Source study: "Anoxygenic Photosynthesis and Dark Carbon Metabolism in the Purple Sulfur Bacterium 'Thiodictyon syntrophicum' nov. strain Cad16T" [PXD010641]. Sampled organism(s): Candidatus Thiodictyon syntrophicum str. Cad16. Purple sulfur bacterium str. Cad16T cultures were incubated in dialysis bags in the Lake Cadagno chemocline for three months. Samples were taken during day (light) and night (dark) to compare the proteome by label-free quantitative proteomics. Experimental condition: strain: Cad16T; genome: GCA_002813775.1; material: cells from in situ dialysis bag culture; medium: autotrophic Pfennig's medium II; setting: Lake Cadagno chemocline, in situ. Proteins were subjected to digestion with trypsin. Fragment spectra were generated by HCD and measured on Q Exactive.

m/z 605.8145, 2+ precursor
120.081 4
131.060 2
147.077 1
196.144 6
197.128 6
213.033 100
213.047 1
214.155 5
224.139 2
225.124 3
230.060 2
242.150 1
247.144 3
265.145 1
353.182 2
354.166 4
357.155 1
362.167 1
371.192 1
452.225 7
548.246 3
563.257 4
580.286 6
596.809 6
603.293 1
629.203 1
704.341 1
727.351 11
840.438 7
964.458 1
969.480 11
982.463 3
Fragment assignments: 452.225 [y4], 580.286 [y5], 727.351 [y6], 840.438 [y7], 969.480 [y8], 242.150 [b2], 371.192 [b3], 563.257 [y5-NH3], 224.139 [b2-H2O], 225.124 [b2-NH3], 353.182 [b3-H2O], 354.166 [b3-NH3], 214.155 [a2], 596.809 [precursor-H2O(2+)], 120.081 [Imm-F]
Possible sequences:
1. QLELFQGYGR, almost certain
Molecular formula: C55H83N15O16
Error: +0.2 ppm
Matched intensity: 36%
Cleavages seen: 5 of 9
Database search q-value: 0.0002
Organism: Candidatus Thiodictyon
Measured neutral mass: 1209.614 Da
Residues whose order the peaks leave open: Q1-L2, G7-R10